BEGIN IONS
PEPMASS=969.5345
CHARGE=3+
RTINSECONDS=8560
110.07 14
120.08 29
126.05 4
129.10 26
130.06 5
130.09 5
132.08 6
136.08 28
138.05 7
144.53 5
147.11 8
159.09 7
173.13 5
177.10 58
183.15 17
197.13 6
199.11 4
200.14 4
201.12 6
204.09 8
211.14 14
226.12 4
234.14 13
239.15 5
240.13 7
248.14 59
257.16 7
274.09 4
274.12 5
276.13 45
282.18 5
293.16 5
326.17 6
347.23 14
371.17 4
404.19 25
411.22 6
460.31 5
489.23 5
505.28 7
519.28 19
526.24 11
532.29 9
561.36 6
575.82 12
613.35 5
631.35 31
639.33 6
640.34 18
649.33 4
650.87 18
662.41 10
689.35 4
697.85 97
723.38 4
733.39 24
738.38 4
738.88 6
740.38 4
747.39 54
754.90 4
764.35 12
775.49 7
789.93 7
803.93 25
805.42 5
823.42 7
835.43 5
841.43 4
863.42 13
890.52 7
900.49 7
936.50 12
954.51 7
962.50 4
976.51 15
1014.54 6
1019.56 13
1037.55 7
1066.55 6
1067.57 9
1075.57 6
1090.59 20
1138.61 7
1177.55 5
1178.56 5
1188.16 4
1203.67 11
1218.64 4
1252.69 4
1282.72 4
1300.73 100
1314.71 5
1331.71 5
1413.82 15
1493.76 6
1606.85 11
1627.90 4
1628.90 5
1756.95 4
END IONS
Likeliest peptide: [+57.0215]-FAQKVPTAHLEDVLPLAEDITTILSK, 70%
Fragment assignments:
ion	m/z
y12	1300.73
b12++	697.85
a2	248.14
a1	177.10
b13++	747.39
b2	276.13
b5	631.35
immonium F	120.08
y1-H2O	129.10
b14++	803.93
b3	404.19
y10	1090.59
b9++	519.28
y12++	650.87
b11++	640.34
int LP-CO	183.15
y13	1413.82
immonium H	110.07
int LP	211.14
y3	347.23
y2	234.14
y9	1019.56
b10++	575.82
b14	1606.85
y11	1203.67
y6	662.41
b4	532.29
y1	147.11
b9	1037.55
y21++	1138.61
y7	775.49
b8	900.49
int QK	257.16
y8	890.52
b19++	1066.55
int PLAE	411.22
int VP	197.13
int PLAEDI	639.33
b13	1493.76
y5	561.36
b13-NH3++	738.88
int LS	201.12
int PLA	282.18
y4	460.31
y15 13C	1628.90
y1-NH3	130.09
int LS-CO	173.13
y15	1627.90
y12-H2O	1282.72
b13-H2O++	738.38
y22++	1188.16
b12-NH3++	689.35
y16	1756.95
int PT	199.11

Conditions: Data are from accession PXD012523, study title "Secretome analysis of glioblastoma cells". organism=Homo sapiens. Conditions of this sample: strain: LN308 glioblastoma cell line; material: conditioned medium (secretome); medium: serum-free DMEM; extract: ethanol-precipitated proteins, tryptic digest. The protein sample was treated with trypsin for digestion. Fragmentation was carried out by HCD, with Q Exactive as the instrument.